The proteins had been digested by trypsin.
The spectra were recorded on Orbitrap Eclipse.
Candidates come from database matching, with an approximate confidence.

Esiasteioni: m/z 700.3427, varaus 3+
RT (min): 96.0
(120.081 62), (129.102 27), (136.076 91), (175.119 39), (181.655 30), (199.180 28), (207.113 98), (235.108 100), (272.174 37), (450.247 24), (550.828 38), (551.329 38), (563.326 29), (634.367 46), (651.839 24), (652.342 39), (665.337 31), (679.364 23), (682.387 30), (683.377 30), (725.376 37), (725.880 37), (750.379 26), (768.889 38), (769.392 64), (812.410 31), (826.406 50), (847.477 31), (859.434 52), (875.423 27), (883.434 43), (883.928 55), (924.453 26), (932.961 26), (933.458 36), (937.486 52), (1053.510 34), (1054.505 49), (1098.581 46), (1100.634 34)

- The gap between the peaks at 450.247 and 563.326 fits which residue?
  The gap comes to 113.079. The residue that fits is leucine or isoleucine (L/I), residue mass 113.084.

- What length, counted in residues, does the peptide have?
  The peptide is 20 residues long.

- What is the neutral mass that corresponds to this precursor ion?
  That works out to 2098.006 Da: (m/z − 1.00728) × 3.

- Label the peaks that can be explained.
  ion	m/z
y1 +R	175.119
y4 +AFG	450.247
y5 +L	563.326
y6 +A	634.367
y8 +NV	847.477
y11 +GGH	1098.581
y13++ +GF	651.839
y14++ +F	725.376
y15++ +S	768.889
y16++ +N(+0.98)	826.406
y17++ +N	883.434
y18++ +V	932.961
b2 +YA	235.108
y18-NH3++	924.453
a2	207.113
F immonium	120.081
Y immonium	136.076
y13++ iso1	652.342
y14++ iso1	725.880
y15++ iso1	769.392
y17++ iso1	883.928
y18++ iso1	933.458

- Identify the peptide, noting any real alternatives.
  YAVNN(+0.98)SFGFGGHNVALAFGR, good; or YAVN(+0.98)NSFGFGGHNVALAFGR, speculative

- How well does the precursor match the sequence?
  m/z (calc) = 700.3413; error = +2.0 ppm.

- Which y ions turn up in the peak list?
  y1, y4, y5, y6, y8, y11, y13, y14, y15, y16, y17 and y18.

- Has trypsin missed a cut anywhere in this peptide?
  No site was missed.

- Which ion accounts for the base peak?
  m/z 235.108 is due to b2, that is, the first 2 residues (YA), charge 1+.